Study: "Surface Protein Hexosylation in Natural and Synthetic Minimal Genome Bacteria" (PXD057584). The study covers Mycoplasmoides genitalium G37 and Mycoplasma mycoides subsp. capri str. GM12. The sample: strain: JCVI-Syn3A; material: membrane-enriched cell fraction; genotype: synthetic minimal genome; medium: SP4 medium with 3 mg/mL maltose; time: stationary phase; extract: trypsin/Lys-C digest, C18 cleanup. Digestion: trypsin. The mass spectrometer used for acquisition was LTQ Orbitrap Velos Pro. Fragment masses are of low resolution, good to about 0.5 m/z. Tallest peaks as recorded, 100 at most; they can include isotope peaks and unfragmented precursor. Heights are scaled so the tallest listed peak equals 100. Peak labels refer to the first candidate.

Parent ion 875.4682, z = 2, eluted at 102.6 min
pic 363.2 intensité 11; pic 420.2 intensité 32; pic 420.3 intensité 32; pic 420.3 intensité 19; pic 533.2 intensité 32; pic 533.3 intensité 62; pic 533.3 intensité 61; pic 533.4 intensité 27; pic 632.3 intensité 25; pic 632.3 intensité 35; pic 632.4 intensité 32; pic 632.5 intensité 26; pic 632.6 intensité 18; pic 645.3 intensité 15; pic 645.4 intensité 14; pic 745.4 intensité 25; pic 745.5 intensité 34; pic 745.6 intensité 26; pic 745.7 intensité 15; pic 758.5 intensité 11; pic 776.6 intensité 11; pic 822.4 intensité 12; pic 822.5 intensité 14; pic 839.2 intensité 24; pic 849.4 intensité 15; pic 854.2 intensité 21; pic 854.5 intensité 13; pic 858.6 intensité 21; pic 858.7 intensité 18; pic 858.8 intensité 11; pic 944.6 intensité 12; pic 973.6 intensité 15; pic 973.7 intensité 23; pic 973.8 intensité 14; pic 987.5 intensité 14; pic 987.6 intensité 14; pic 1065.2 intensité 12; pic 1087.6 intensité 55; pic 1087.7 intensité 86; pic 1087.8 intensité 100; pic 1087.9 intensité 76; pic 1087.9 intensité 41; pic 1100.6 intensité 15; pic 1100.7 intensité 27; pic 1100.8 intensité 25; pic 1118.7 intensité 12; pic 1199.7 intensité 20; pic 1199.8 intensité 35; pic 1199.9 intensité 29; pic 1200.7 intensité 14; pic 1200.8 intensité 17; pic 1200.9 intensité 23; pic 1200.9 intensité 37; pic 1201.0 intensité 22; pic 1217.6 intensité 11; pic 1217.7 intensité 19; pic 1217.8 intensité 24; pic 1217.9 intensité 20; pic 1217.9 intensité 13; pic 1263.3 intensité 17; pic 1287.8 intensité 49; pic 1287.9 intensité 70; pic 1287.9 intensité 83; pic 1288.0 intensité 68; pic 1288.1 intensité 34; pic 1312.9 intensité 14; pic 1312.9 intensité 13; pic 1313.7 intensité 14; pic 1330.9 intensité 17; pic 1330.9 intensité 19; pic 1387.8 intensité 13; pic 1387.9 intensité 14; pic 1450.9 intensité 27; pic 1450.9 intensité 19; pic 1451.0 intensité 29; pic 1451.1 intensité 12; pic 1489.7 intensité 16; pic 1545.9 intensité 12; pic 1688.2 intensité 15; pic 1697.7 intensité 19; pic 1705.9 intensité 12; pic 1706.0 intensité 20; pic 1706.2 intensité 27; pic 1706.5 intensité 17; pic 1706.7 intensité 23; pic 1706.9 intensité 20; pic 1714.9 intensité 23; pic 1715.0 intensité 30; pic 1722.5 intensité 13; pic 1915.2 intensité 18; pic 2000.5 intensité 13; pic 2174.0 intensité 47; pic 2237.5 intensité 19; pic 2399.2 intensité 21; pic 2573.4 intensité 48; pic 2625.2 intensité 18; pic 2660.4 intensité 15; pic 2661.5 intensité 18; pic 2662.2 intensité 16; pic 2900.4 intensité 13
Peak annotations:
ion	m/z
y3	363.2
y4	420.2
y5	533.3
y6	632.3
b6-H2O	645.3
y7	745.5
y8	858.6
y9	973.7
b9-H2O	987.6
y10	1087.8
b10-H2O	1100.7
b10	1118.7
b11-H2O	1199.8
y11	1200.9
b11	1217.8
y12	1287.9
b12-H2O	1312.9
b12-NH3	1313.7
b12	1330.9
b13	1387.9
y13	1451.0
y14-H2O	1545.9
Leading candidate: ADIYSINDLLVLGSEK (high, 99%)
Elemental formula: C78H128N18O27
Monoisotopic mass: 1748.9196 Da
Backbone bonds with an ion: 11 of 15
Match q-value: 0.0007
From protein: Ribosome-binding ATPase YchF (ychF, A0AAE2JSX9)
Neutral mass: 1748.922 Da